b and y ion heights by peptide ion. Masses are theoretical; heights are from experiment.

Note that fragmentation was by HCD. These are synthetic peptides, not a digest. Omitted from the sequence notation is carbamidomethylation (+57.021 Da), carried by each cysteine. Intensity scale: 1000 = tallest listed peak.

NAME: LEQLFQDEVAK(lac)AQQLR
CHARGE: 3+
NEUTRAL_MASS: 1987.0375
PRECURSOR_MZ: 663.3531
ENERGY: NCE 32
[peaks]
- 175.119[312] y1
- 243.134[260] b2
- 272.664[14] y4++
- 288.203[175] y2
- 308.182[23] y5++
- 371.193[313] b3
- 408.240[117] y6++
- 416.262[251] y3
- 443.759[93] y7++
- 484.277[172] b4
- 493.293[19] y8++
- 544.320[380] y4
- 557.814[4] y9++
- 615.357[1000] y5
- 631.345[118] b5
- 679.357[2] y11++
- 752.891[6] y12++
- 759.404[52] b6
- 815.473[451] y6
- 874.430[51] b7
- 886.510[784] y7
- 985.579[134] y8
- 1003.473[143] b8
- 1102.542[23] b9
- 1114.621[13] y9
- 1173.579[45] b10
- 1229.648[75] y10

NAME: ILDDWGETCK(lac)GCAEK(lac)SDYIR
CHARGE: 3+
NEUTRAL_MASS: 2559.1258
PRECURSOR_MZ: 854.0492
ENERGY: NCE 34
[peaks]
- 175.119[952] y1
- 227.175[392] b2
- 288.203[368] y2
- 327.166[126] y5++
- 342.202[139] b3
- 451.266[552] y3
- 457.229[131] b4
- 566.293[188] y4
- 653.325[1000] y5
- 829.373[118] b7
- 853.441[925] y6
- 982.484[900] y7
- 1053.521[753] y8
- 1270.573[418] y10

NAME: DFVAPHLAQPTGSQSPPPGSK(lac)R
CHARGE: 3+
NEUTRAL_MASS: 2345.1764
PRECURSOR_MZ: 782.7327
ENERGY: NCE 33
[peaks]
- 175.119[140] y1
- 263.103[289] b2
- 308.674[136] y5++
- 357.201[385] y6++
- 362.171[151] b3
- 375.235[15] y2
- 405.727[435] y7++
- 433.208[45] b4
- 449.243[19] y8++
- 462.267[12] y3
- 519.289[44] y4
- 530.261[19] b5
- 616.341[378] y5
- 661.330[17] b13++
- 667.320[45] b6
- 713.394[591] y6
- 780.404[73] b7
- 810.447[1000] y7
- 851.441[125] b8
- 897.479[385] y8
- 979.500[383] b9
- 1025.537[48] y9
- 1086.540[82] b21++
- 1112.569[21] y10
- 1169.591[46] y11
- 1177.600[34] b11
- 1234.621[30] b12
- 1321.654[32] b13
- 1367.691[32] y13
- 1536.744[23] b15

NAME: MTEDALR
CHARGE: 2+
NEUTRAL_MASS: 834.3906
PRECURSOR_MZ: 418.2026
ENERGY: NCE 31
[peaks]
- 175.119[245] y1
- 233.095[223] b2
- 288.203[64] y2
- 302.158[1] y5++
- 352.682[30] y6++
- 359.240[310] y3
- 362.138[8] b3
- 474.267[401] y4
- 477.165[13] b4
- 603.310[972] y5
- 661.286[2] b6
- 704.357[1000] y6